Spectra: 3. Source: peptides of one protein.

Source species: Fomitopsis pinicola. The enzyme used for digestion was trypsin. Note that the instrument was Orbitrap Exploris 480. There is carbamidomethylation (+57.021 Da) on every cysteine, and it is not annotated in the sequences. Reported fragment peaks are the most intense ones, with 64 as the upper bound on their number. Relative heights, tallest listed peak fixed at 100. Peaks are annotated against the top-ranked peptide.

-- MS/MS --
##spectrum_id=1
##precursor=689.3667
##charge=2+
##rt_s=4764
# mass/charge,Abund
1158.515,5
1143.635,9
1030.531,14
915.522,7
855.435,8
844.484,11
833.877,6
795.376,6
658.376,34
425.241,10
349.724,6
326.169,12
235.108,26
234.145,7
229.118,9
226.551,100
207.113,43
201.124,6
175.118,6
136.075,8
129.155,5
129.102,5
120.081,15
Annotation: y2+ +SK = 234.145, y6+ = 658.376, y8+ +SV = 844.484, y9+ +A = 915.522, y10+ +D = 1030.531, y11+ +L = 1143.635, b2+ +SF = 235.108, y1-H2O+ = 129.102, a2+ = 207.113, internal LD-CO = 201.124, internal LD = 229.118, internal PDL = 326.169, internal VPDL = 425.241, imm(F) = 120.081
Putative IDs:
* SFLDASVPDLVSK [very high, 99%]

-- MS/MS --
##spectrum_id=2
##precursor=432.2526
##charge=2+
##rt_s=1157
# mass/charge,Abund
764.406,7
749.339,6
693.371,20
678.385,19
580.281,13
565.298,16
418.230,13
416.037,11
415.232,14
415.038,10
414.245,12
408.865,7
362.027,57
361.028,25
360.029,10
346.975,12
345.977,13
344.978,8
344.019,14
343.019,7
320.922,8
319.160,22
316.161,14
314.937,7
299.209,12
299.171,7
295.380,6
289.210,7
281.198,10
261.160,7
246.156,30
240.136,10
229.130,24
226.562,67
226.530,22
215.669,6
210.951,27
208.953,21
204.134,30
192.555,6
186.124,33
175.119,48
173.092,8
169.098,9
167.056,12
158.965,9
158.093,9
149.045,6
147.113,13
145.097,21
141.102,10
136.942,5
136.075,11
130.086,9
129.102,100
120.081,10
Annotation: y1+ +K = 147.113, y2+ +G = 204.134, y3+ +D = 319.160, y4+ +V = 418.230, y5+ +F = 565.298, y6+ +L = 678.385, b2+ +GK = 186.124, b3+ +L = 299.209, y1-H2O+ = 129.102, y1-NH3+ = 130.086, b2-NH3+ = 169.098, b3-H2O+ = 281.198, imm(F) = 120.081
Putative IDs:
* GKLFVDGK [very high, 99%]

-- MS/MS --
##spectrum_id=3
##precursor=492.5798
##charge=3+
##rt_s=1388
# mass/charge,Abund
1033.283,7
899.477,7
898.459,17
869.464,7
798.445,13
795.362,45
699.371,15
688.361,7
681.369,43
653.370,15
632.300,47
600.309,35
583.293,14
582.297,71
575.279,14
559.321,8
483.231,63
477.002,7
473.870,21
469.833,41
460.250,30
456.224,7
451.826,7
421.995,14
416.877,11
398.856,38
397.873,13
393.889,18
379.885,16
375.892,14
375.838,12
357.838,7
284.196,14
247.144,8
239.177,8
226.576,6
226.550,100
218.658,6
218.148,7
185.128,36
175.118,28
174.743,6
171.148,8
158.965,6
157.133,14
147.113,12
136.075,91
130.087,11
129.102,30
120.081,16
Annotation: y1+ +R = 175.118, y4+ +GVE = 460.250, y5+ +D = 575.279, y6+ +G = 632.300, y7+ +Y = 795.362, b4+ = 483.231, b5+ +V = 582.297, b6+ +V = 681.369, a6+ = 653.370, imm(Y) = 136.075
Putative IDs:
* RNPDVVYGDGVER [very high, 99%]

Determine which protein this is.
beta-glucosidase (FOMPIDRAFT_100966, S8DXL7, Fomitopsis schrenkii).

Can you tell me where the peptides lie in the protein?
SFLDASVPDLVSK (7-19), RNPDVVYGDGVER (294-306), GKLFVDGK (485-492).

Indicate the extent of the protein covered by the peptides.
Covered residues: 34/854 (4%).